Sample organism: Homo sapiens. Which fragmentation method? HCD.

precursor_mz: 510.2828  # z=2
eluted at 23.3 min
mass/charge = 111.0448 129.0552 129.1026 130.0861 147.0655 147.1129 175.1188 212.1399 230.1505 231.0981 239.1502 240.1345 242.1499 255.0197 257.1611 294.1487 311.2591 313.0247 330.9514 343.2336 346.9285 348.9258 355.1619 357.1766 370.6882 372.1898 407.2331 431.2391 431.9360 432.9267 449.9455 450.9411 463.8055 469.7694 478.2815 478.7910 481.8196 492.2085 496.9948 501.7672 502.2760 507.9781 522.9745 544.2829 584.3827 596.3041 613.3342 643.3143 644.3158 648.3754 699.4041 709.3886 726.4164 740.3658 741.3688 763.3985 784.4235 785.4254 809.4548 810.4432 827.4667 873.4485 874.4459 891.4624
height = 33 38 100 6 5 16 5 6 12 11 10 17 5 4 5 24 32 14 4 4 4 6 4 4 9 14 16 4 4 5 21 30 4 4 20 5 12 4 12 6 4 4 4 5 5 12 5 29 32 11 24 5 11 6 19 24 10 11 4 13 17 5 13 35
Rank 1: KQDIQIM(+15.99)K (confidence 99%)
PTMs: oxidation on M7
Molecular formula: C43H78N12O14S
Calculated monoisotopic mass: 1018.5481 Da
Organism: Homo sapiens
Measured neutral mass: 1018.551 Da
Order not fixed by the main ion series: I4-Q5
Fragment matches: y1-H2O = 129.1026 | y1-NH3 = 130.0861 | y1 = 147.1129 | y2-CH4SO = 230.1505 | b2-H2O = 239.1502 | b2-NH3 = 240.1345 | b2 = 257.1611 | y2 = 294.1487 | y3-CH4SO = 343.2336 | b3-NH3 = 355.1619 | internal-QDI = 357.1766 | b3 = 372.1898 | y3 = 407.2331 | p-CH4SO++ = 478.2815 | p-NH3++ = 501.7672 | b5-NH3 = 596.3041 | b5 = 613.3342 | y5 = 648.3754 | y6-CH4SO = 699.4041 | b6-NH3 = 709.3886 | b6 = 726.4164 | y6 = 763.3985 | b7-CH4SO = 809.4548 | y7-CH4SO = 827.4667 | b7 = 873.4485 | y7 = 891.4624